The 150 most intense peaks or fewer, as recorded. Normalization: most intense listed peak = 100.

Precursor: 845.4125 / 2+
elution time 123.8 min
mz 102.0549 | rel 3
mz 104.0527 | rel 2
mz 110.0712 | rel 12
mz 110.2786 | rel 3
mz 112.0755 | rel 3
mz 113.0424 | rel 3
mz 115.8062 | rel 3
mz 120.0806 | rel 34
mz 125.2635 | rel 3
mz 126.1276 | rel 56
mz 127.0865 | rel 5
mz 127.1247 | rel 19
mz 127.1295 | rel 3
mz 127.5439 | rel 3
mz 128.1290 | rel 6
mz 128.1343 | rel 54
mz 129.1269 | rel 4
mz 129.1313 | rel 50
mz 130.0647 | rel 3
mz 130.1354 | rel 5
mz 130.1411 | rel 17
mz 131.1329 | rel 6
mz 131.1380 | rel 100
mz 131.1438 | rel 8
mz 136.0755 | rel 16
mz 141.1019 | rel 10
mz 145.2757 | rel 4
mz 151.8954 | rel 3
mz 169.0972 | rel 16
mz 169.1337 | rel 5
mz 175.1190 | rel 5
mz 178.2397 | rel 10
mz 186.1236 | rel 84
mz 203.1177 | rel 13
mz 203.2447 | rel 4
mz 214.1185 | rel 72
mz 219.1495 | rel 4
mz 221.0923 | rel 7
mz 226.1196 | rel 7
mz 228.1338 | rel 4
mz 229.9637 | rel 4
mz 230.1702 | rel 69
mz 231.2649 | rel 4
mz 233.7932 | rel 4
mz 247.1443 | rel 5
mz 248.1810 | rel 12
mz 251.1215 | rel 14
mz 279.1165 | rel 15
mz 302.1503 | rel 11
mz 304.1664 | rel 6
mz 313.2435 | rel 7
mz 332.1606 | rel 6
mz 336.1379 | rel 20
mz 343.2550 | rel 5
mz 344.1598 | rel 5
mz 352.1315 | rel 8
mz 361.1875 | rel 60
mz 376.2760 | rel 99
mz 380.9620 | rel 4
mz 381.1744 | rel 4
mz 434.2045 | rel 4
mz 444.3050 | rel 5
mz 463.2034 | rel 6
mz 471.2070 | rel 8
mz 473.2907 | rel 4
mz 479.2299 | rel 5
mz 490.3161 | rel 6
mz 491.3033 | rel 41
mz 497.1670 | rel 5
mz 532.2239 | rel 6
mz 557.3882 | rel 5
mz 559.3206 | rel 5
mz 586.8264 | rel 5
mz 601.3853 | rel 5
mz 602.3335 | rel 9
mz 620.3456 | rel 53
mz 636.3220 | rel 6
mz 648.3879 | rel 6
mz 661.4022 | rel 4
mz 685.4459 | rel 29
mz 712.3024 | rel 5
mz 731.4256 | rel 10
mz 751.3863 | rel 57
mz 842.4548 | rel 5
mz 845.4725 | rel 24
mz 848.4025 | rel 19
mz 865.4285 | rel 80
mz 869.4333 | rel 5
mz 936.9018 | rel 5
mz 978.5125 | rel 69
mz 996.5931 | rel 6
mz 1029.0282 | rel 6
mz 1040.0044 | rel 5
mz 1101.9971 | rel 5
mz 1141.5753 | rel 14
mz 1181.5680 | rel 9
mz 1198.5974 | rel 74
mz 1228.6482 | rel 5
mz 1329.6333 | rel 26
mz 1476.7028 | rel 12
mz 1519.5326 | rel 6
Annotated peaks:
376.2760  y(1)
491.3033  y(2)
620.3456  y(3)
751.3863  y(4)
865.4285  y(5)
978.5125  y(6)
1141.5753  y(7)
1198.5974  y(8)
1329.6333  y(9)
1476.7028  y(10)
214.1185  b(2)
361.1875  b(3)
473.2907  y(2)-H2O
602.3335  y(3)-H2O
848.4025  y(5)-NH3
1181.5680  y(8)-NH3
344.1598  b(3)-NH3
532.2239  b(5)-NH3
186.1236  a(2)
219.1495  VF-CO internal
221.0923  GY internal
228.1338  LN internal
247.1443  VF internal
251.1215  FM-CO internal
279.1165  FM internal
336.1379  FMG internal
352.1315  MGY internal
102.0549  immonium E
104.0527  immonium M
120.0806  immonium F
136.0755  immonium Y
230.1702  tag ion
126.1276  tag reporter
127.1247  tag reporter
127.1295  tag reporter
128.1290  tag reporter
128.1343  tag reporter
129.1269  tag reporter
129.1313  tag reporter
130.1354  tag reporter
130.1411  tag reporter
131.1329  tag reporter
131.1380  tag reporter
131.1438  tag reporter
Candidate peptides:
1. NVFMGYLNMEDK[+229.1629], probability 99%
Chemical formula: C72[13C]4H117N16[15N]O22S2
Precursor error: -0.0 ppm
Intensity explained: 78%
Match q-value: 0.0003
Measured neutral mass: 1688.810 Da

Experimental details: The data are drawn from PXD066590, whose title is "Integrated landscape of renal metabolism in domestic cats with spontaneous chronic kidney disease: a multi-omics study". Sample from Felis catus. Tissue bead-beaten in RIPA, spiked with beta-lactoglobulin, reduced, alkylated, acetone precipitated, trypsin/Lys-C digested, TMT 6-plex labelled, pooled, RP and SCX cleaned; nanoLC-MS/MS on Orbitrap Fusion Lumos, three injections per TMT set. The sample: material: kidney medulla. The proteins underwent trypsin digestion. Spectra from Orbitrap Fusion Lumos.